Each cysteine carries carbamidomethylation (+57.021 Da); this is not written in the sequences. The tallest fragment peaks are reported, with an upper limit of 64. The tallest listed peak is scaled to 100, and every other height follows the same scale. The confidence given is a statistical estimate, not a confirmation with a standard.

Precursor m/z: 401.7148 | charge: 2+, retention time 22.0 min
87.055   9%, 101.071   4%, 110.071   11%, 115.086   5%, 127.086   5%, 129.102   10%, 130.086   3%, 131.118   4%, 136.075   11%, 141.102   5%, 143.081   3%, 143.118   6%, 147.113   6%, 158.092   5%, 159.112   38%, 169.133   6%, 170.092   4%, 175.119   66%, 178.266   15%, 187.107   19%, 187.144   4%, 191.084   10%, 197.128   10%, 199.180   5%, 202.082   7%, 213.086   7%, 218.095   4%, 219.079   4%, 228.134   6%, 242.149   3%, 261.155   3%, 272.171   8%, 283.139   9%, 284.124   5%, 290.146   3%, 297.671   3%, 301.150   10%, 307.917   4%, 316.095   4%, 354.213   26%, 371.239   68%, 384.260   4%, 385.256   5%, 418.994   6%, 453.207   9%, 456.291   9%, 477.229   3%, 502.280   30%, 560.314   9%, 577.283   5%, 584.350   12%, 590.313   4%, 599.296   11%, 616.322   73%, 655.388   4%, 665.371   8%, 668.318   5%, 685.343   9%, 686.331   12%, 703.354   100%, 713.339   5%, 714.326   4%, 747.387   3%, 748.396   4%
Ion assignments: 175.119 y1 +R | 272.171 y2 +P | 385.256 y3 +L | 456.291 y4 +A | 584.350 y5 +Q | 655.388 y6 +A | 219.079 b2 +M(+15.99)A | 158.092 y1-NH3 | 283.139 b3-CH4SO | 191.084 a2 | 101.071 Imm-Q
Sequence: M(+15.99)AQALPR
Confidence: 99%
PTMs: oxidation on M1 | Theoretical neutral mass: 801.4167 Da | Precursor mass error: -2.1 ppm | Matched intensity: 18% | Bonds covered: 6 of 6 | Protein match: Synapsin-1 (SYN1, A0A096NAC9) | Location: 414-420 | Stretches of unproven order: none

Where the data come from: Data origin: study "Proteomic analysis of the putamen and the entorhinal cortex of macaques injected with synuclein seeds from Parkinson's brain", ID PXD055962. Recorded for this sample: organism: Papio (baboon). Digest: trypsin. Mass spectrometer Orbitrap Fusion Lumos, fragmentation HCD.